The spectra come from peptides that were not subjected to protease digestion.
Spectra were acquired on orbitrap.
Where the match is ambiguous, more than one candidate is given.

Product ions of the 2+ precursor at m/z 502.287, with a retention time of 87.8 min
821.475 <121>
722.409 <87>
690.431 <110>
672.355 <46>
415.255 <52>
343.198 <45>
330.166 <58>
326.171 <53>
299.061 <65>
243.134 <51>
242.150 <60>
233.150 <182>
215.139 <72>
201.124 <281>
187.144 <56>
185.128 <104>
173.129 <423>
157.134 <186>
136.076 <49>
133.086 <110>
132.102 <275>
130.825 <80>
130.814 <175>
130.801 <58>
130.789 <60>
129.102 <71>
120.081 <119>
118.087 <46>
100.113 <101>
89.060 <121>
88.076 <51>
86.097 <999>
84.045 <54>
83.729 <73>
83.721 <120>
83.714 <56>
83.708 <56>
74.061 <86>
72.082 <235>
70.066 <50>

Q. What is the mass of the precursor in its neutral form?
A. With 1.00728 as the proton mass, (m/z − 1.00728) × 2 = 1002.559 Da.

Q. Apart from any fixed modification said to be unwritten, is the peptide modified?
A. No, none.

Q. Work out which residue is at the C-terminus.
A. L/I, leucine or isoleucine.

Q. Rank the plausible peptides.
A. SLITDLQTI
Certainty: high

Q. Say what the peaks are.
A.
y1 132.10
y2 233.15
b2 201.12
b4 415.26
y2-H2O 215.14
y3-H2O 343.20
y6-H2O 672.36
a2 173.13
LQ internal 242.15
ITD internal 330.17
immonium T 74.06
immonium Q-NH3 84.05
immonium L/I 86.10

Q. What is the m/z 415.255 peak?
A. The peak at m/z 415.255 is assigned to b4, which represents the first 4 residues (SLIT), charge 1+.

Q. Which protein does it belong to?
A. C2 domain-containing protein 3 (C2CD3, Q4AC94), residues 1957 to 1965.

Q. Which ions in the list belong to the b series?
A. b2 and b4.

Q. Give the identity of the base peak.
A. At m/z 86.097: immonium L/I, corresponding to the immonium ion of leucine or isoleucine.